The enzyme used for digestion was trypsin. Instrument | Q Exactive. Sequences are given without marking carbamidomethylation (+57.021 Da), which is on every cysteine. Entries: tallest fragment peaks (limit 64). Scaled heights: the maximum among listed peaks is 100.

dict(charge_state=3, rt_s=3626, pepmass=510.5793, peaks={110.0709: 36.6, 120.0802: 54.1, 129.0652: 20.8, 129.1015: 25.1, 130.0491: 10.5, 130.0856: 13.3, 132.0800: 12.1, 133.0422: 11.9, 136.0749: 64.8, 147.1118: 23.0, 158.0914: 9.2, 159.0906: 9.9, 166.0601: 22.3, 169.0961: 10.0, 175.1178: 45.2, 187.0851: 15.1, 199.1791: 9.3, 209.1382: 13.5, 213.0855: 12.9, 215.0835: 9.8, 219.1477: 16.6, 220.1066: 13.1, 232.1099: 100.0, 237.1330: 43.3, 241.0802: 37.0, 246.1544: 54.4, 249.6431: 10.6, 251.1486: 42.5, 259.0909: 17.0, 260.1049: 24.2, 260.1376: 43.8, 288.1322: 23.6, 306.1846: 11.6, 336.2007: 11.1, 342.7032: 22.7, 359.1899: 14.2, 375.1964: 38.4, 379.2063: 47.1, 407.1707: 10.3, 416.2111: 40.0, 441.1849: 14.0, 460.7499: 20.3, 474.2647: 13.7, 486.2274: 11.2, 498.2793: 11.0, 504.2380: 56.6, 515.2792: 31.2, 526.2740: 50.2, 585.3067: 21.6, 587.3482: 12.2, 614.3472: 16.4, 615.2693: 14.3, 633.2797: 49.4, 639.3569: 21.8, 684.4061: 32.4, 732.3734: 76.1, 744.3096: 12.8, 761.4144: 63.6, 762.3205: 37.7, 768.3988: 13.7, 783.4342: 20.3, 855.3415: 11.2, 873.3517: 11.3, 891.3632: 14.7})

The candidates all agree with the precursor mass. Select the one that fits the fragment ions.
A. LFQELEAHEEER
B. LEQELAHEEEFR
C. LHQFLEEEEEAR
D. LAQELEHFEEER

C
How many b and y ions match? 1 for A, 1 for B, 12 for C and 1 for D.

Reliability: confident, 99%
Explained peaks: 175.1178 is y1, 246.1544 is y2, 375.1964 is y3, 504.2380 is y4, 633.2797 is y5, 762.3205 is y6, 891.3632 is y7, 251.1486 is b2, 379.2063 is b3, 526.2740 is b4, 639.3569 is b5, 768.3988 is b6, 158.0914 is y1-NH3, 486.2274 is y4-H2O, 615.2693 is y5-H2O, 744.3096 is y6-H2O, 873.3517 is y7-H2O, 498.2793 is a4, 110.0709 is immonium H, 120.0802 is immonium F